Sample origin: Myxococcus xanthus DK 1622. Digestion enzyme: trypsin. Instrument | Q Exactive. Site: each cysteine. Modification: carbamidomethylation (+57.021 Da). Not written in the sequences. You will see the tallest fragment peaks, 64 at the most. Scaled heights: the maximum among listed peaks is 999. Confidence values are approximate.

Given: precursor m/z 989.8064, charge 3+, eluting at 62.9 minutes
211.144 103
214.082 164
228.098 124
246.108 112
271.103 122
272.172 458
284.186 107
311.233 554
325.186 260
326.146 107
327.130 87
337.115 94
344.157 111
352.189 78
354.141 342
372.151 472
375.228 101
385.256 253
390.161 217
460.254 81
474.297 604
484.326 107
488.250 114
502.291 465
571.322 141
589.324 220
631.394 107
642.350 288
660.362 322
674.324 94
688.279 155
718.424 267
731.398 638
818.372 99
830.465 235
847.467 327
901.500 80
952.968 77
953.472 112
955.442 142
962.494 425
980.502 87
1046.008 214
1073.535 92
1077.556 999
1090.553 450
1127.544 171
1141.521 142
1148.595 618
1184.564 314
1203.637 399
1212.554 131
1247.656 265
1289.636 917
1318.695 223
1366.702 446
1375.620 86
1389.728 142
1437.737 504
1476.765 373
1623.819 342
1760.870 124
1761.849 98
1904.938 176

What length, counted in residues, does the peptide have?
Residues: 26.

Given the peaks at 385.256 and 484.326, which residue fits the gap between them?
Measured gap 99.070 versus residue mass 99.068: a match to valine (V).

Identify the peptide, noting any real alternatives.
GSSGTPINYWGSHWAYLQDESFVLPR
Match probability: 99%

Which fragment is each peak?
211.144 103 int PI
214.082 164 b3-18
228.098 124 int SGT-18
246.108 112 int SGT
271.103 122 b4-18
272.172 458 y2
284.186 107 unassigned
311.233 554 unassigned
325.186 260 int PIN
326.146 107 unassigned
327.130 87 unassigned
337.115 94 unassigned
344.157 111 unassigned
352.189 78 unassigned
354.141 342 unassigned
372.151 472 b5-18
375.228 101 unassigned
385.256 253 y3
390.161 217 b5
460.254 81 unassigned
474.297 604 unassigned
484.326 107 y4
488.250 114 int PINY
502.291 465 unassigned
571.322 141 unassigned
589.324 220 unassigned
631.394 107 y5
642.350 288 unassigned
660.362 322 unassigned
674.324 94 unassigned
688.279 155 unassigned
718.424 267 y6
731.398 638 unassigned
818.372 99 unassigned
830.465 235 unassigned
847.467 327 y7
901.500 80 unassigned
952.968 77 y16^2+
953.472 112 y16^2+ isotope
955.442 142 unassigned
962.494 425 y8
980.502 87 unassigned
1046.008 214 y17^2+
1073.535 92 y9-17
1077.556 999 unassigned
1090.553 450 y9
1127.544 171 y18^2+
1141.521 142 unassigned
1148.595 618 unassigned
1184.564 314 y19^2+
1203.637 399 y10
1212.554 131 unassigned
1247.656 265 unassigned
1289.636 917 y21^2+
1318.695 223 unassigned
1366.702 446 y11
1375.620 86 unassigned
1389.728 142 unassigned
1437.737 504 y12
1476.765 373 unassigned
1623.819 342 y13
1760.870 124 y14
1761.849 98 unassigned
1904.938 176 y16

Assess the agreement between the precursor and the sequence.
The error is -0.5 ppm, given a calculated m/z of 989.8069.

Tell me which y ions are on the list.
y2, y3, y4, y5, y6, y7, y8, y9, y10, y11, y12, y13, y14, y16, y17, y18, y19 and y21.